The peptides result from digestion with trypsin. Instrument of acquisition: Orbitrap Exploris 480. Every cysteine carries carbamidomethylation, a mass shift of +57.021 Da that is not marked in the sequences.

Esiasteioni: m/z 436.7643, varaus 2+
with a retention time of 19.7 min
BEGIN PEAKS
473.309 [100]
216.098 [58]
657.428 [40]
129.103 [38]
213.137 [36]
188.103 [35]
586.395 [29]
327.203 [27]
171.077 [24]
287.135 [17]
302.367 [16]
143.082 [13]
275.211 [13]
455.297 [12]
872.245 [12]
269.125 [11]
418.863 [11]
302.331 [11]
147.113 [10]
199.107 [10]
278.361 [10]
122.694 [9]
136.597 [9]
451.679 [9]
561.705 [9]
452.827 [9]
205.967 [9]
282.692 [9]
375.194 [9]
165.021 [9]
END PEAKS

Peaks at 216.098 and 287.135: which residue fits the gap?
With a residue mass of 71.037, alanine (A) matches the gap of 71.037.

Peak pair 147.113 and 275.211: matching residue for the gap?
That is a gap of 128.098, so it matches lysine (K) (residue mass 128.095).

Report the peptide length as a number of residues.
Peptide length = 8 residues.

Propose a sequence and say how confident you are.
- NTAIPTKK (0.99)

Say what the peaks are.
147.113 = y1, 275.211 = y2, 473.309 = y4, 586.395 = y5, 657.428 = y6, 216.098 = b2, 287.135 = b3, 129.103 = y1-H2O, 455.297 = y4-H2O, 269.125 = b3-H2O, 188.103 = a2, 199.107 = int PT, 327.203 = int PTK